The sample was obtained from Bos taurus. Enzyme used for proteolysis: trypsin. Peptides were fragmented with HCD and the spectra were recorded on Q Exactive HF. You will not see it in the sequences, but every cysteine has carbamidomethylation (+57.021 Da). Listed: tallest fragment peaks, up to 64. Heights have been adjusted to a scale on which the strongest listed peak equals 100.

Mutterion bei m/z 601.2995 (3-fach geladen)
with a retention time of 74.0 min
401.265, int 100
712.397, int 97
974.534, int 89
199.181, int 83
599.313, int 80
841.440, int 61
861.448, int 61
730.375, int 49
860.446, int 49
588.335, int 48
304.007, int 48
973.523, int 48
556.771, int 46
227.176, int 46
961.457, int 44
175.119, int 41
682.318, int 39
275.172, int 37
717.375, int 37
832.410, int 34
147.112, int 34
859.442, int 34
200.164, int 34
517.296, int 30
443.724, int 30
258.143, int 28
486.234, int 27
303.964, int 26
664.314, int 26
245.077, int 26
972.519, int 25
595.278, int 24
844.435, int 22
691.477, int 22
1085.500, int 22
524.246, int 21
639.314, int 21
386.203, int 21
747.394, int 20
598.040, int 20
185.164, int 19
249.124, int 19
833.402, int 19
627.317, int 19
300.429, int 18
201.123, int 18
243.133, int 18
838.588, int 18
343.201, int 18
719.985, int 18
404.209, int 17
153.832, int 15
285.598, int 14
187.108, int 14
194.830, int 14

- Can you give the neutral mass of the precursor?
  Neutral mass: 1800.877 Da; formula: (m/z − 1.00728) × 3.

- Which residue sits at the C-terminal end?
  Lysine (K)

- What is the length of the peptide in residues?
  Peptide length = 15 residues.

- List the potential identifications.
  DVRDLLEEDEALEQK
Match confidence: 99%

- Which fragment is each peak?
  147.112 -> y1, 187.108 -> a2, 258.143 -> y2-NH3, 275.172 -> y2, 386.203 -> y3-H2O, 404.209 -> y3, 486.234 -> b4, 517.296 -> y4, 588.335 -> y5, 599.313 -> b5, 712.397 -> b6, 717.375 -> y6, 832.410 -> y7, 841.440 -> b7, 1085.500 -> b9